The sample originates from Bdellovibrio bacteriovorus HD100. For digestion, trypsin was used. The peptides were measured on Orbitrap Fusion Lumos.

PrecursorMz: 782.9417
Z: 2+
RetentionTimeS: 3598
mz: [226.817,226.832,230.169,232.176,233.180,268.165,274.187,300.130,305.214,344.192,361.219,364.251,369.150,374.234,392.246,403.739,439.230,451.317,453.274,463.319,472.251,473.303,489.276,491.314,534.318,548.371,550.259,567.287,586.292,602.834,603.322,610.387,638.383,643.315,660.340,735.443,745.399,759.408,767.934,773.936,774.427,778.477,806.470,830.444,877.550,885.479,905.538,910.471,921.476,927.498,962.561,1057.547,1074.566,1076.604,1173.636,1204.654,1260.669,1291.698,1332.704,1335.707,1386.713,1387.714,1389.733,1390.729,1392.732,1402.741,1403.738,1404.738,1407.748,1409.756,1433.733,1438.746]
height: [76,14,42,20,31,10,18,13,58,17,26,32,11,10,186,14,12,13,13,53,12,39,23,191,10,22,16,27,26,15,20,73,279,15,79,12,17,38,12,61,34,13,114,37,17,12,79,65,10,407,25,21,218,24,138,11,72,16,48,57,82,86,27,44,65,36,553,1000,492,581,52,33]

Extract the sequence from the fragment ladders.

From precursor m/z 782.9417 and charge 2+, the neutral mass comes to 1563.869 Da.

y series, read from the C-terminus, starting from water plus a proton (19.018):
y2 274.187: +255.169 = a gap, perhaps R + V
y3 361.219: +87.032 = S
y4 489.276: +128.057 = Q
y5 603.322: +114.046 = N
y6 660.340: +57.018 = G
y7 759.408: +99.068 = V
y8 830.444: +71.036 = A
y9 927.498: +97.054 = P
y10 1074.566: +147.068 = F
y11 1173.636: +99.070 = V
From the last y ion to the whole peptide (MH+): 391.24 = S with the terminal +304.21

Starting from a proton (1.007), the b series reads from the N-terminus:
b1 392.246: +391.239 = S with the terminal +304.21
b2 491.314: +99.068 = V
b3 638.383: +147.069 = F
b5 806.470: +168.087 = a gap, perhaps A + P
b6 905.538: +99.068 = V
b7 962.561: +57.023 = G
b8 1076.604: +114.043 = N
b9 1204.654: +128.050 = Q
b10 1291.698: +87.044 = S
Beyond the last b ion, up to the whole peptide (MH+, less water): 255.17 = a gap, perhaps R + V

The steps fix (+304.21)-SVFPAVGNQS<gap 255.169>, where a mass stands for residues that they leave open.

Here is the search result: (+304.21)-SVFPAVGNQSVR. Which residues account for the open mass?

255.169: VR, 255.170 by calculation
Peptide mass: 1563.869 Da (calculated).

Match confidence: 0.99
Matched peaks:
mz,ion
274.187,y2
361.219,y3
489.276,y4
603.322,y5
660.340,y6
759.408,y7
830.444,y8
927.498,y9
1074.566,y10
1173.636,y11
392.246,b1
491.314,b2
638.383,b3
806.470,b5
905.538,b6
962.561,b7
1076.604,b8
1204.654,b9
1291.698,b10
344.192,y3-NH3
472.251,y4-NH3
586.292,y5-NH3
643.315,y6-NH3
910.471,y9-NH3
1057.547,y10-NH3
473.303,b2-H2O
364.251,a1
463.319,a2
610.387,a3
778.477,a5
877.550,a6
773.936,precursor-H2O++
774.427,precursor-NH3++
268.165,internal-PAV
300.130,internal-GNQ
439.230,internal-PAVGN
567.287,internal-PAVGNQ
305.214,whole tag